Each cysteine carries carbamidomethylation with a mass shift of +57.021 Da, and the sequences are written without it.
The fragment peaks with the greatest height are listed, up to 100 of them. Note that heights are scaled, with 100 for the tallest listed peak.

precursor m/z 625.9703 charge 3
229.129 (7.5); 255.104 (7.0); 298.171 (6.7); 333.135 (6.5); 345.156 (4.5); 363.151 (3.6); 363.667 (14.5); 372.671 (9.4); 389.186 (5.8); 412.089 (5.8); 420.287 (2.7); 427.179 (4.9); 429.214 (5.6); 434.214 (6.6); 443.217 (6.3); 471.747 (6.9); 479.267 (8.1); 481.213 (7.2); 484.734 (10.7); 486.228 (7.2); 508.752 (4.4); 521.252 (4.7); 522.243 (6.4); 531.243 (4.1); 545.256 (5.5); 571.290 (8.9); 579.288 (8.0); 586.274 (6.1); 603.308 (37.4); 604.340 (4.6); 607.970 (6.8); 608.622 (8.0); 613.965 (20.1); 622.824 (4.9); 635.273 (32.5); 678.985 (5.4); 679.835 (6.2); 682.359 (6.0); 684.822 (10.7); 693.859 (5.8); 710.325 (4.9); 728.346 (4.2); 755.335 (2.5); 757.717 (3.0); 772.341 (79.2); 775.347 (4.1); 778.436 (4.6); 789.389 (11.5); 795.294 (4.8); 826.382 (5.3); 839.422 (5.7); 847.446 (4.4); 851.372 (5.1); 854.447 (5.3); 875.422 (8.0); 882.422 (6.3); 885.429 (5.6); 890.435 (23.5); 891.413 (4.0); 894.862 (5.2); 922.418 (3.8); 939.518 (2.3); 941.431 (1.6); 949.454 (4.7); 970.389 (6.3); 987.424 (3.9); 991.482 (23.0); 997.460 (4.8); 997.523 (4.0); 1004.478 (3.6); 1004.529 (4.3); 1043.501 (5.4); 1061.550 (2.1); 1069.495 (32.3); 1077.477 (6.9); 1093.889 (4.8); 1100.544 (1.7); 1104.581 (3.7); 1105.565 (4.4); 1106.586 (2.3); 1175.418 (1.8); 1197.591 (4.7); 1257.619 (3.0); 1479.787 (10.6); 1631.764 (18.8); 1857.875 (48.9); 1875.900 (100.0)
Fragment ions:
* 229.129 = y2-NH3
* 255.104 = b2-NH3
* 429.214 = int(WLE)
* 434.214 = b7-H2O 2+
* 443.217 = b7 2+
* 484.734 = b8-H2O 2+
* 586.274 = y5-NH3
* 603.308 = y5
* 635.273 = b5
* 772.341 = b6
* 789.389 = y6
* 885.429 = b7
* 890.435 = y7
* 991.482 = y8
* 1069.495 = b9-H2O
* 1104.581 = y9
* 1875.900 = p
Peptide call: RDTFN(deam)HLTTWLEDAR, 85%; something unlisted, 15%
Modifications: deamidation on N5
Chemical formula: C82H122N24O27
Theoretical neutral mass: 1874.8911 Da
Error: -1.1 ppm
Matched intensity: 47%
Taxon: Mus musculus
Observed mass: 1874.889 Da
Residues the ladder does not order: R1-N5, L11-R15

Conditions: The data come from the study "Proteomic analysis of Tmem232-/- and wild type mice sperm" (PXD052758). The material is from Mus musculus. Recorded for this sample: material: sperm from caudal epididymis; time: 8 weeks old; multiplexed genotypes: Tmem232 knockout and wild type. Proteolysis: trypsin. Spectra were acquired on timsTOF Pro. Fragment m/z values are singly charged equivalents where a charge could be assigned, and as recorded otherwise.